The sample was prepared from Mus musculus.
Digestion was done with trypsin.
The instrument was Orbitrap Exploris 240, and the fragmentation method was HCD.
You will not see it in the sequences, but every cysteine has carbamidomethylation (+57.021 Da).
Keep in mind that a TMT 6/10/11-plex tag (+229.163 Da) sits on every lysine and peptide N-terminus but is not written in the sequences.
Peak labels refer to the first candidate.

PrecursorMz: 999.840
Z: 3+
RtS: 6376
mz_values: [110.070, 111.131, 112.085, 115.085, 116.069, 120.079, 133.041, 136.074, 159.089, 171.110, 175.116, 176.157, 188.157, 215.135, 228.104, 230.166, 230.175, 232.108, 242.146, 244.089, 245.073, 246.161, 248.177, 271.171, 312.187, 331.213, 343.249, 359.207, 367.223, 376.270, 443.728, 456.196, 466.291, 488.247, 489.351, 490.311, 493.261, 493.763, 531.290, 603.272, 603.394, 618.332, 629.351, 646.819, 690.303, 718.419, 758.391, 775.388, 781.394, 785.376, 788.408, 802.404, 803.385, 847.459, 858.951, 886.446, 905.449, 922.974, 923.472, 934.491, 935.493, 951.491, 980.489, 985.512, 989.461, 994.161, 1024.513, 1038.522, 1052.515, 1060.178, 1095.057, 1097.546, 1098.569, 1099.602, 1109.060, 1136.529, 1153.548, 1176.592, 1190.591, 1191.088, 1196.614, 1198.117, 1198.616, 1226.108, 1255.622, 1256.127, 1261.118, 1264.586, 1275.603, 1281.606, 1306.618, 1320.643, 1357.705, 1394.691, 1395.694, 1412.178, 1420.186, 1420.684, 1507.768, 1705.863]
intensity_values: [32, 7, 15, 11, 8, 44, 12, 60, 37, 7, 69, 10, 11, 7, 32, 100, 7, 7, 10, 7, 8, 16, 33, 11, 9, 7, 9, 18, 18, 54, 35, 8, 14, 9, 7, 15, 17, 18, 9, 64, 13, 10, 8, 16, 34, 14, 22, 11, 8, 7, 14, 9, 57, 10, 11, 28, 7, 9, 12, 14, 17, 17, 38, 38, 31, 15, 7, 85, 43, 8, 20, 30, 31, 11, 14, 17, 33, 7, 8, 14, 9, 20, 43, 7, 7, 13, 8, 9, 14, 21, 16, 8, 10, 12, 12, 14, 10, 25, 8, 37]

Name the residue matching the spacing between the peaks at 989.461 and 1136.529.
The step is 147.068; phenylalanine (F) has residue mass 147.068 and matches it.

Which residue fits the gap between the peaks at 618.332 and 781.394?
Delta = 163.062; match: tyrosine (Y) (residue mass 163.063).

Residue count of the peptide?
A total of 23 residues.

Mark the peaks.
y(1) +R at 175.116 | y(5) at 618.332 | y(6) +Y at 781.394 | y(8) +GL at 951.491 | y(9) +S at 1038.522 | y(10) +D at 1153.548 | y(11) +Q at 1281.606 | y(12) +L at 1394.691 | y(13) +L at 1507.768 | y(15) +PT at 1705.863 | y(20)²⁺ at 1198.117 | y(21)²⁺ +D at 1255.622 | b(1) +E at 359.207 | b(2) +E at 488.247 | b(3) +D at 603.272 | b(4) +S at 690.303 | b(5) +I at 803.385 | b(6) +W at 989.461 | b(7) +F at 1136.529 | b(8)²⁺ +R at 646.819 | b(11)²⁺ +PTL at 802.404 | b(12)²⁺ +L at 858.951 | b(13)²⁺ +Q at 922.974 | b(14)²⁺ +D at 980.489 | b(16)²⁺ +SG at 1052.515 | b(17)²⁺ +L at 1109.060 | b(18)²⁺ +Y at 1190.591 | b(19)²⁺ +A at 1226.108 | b(22)²⁺ +CVI at 1412.178 | y(2)-NH3 at 271.171 | y(11)-NH3 at 1264.586 | b(5)-H2O at 785.376 | b(8)-NH3 at 1275.603 | a(1) at 331.213 | a(5) at 775.388 | prec-NH3³⁺ at 994.161 | internal-GL at 171.110 | internal-TL at 215.135 | internal-LQ at 242.146 | internal-QD at 244.089 | internal-ED at 245.073 | internal-PTL at 312.187 | immonium R-NH3 at 112.085 | immonium F at 120.079 | immonium C(cam) at 133.041 | immonium Y at 136.074 | immonium W at 159.089 | cleaved tag at 230.166 | b(13)²⁺ 13C at 923.472 | b(18)²⁺ 13C at 1191.088 | y(20)²⁺ 13C at 1198.616 | y(21)²⁺ 13C at 1256.127 | y(12) 13C at 1395.694

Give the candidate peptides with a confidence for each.
EEDSIWFRPTLLQDSGLYACVIR
Assignment confidence: 99%

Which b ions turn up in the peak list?
b1, b2, b3, b4, b5, b6, b7, b8, b11, b12, b13, b14, b16, b17, b18, b19 and b22.